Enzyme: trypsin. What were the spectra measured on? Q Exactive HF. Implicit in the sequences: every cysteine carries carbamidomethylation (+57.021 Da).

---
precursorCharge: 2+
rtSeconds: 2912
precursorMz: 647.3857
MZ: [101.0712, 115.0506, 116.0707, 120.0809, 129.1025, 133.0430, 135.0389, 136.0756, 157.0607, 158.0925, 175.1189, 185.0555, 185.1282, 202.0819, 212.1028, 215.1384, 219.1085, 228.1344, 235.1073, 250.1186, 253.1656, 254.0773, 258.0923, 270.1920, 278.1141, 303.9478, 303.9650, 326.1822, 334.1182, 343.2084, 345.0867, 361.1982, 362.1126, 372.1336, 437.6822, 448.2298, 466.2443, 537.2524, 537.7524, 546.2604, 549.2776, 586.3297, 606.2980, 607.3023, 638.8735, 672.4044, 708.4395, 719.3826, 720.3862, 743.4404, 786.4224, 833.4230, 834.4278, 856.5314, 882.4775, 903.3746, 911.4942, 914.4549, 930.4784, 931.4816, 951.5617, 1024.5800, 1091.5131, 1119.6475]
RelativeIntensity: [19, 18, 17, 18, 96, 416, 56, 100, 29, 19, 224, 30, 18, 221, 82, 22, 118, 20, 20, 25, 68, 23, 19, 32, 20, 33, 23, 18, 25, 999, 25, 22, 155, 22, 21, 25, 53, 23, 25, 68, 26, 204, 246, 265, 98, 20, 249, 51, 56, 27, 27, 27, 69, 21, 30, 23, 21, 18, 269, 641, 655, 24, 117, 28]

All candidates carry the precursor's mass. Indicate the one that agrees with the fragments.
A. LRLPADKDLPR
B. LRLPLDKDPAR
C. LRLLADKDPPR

Candidate B: LRLPLDKDPAR. Counting the matched b and y ions gives 5 for A, 9 for B and 5 for C.

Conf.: 99%
Fragment assignments: 158.0925 -> y(1)-NH3 | 175.1189 -> y(1) | 253.1656 -> b(2)-NH3 | 270.1920 -> b(2) | 326.1822 -> y(3)-NH3 | 343.2084 -> y(3) | 586.3297 -> y(5) | 638.8735 -> parent-NH3++ | 708.4395 -> b(6) | 911.4942 -> y(8) | 951.5617 -> b(8) | 1024.5800 -> y(9) | 1119.6475 -> b(10)
Apparently also in the isolation window: SNCPNIGTSWR/2 at m/z 646.29, with 202.0819 -> b(2) | 361.1982 -> y(2) | 362.1126 -> b(3) | 448.2298 -> y(3) | 549.2776 -> y(4) | 606.2980 -> y(5) | 719.3826 -> y(6) | 833.4230 -> y(7) | 930.4784 -> y(8)